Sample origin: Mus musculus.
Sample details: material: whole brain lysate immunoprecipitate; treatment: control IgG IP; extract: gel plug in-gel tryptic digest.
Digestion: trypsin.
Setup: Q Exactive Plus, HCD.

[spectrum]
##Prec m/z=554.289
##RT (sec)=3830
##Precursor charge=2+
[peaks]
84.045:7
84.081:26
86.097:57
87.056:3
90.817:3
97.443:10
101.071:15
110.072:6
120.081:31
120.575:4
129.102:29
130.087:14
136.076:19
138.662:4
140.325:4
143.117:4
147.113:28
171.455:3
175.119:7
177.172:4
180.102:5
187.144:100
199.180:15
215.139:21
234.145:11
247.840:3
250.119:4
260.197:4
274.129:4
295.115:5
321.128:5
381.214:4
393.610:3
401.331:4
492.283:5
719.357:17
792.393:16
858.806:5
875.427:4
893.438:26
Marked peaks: 147.113 y1 | 260.197 y2 | 492.283 y4 | 792.393 y7 | 893.438 y8 | 215.139 b2 | 129.102 y1-H2O | 130.087 y1-NH3 | 875.427 y8-H2O | 187.144 a2 | 84.045 imm Q-NH3 | 84.081 imm K-NH3 | 86.097 imm L/I | 101.071 imm Q
Proposed peptides:
1) TLTGQDTMLK	confident, 99%
Explained intensity: 65%
Bond coverage: 5 of 9
Protein: BTB/POZ domain-containing adapter for CUL3-mediated RhoA degradation protein 1 (Kctd13, Q8BGV7)
Position in protein: 58-67
Neutral mass: 1106.563 Da
Order not fixed by the main ion series: T1-L2, G4-D6, T7-M8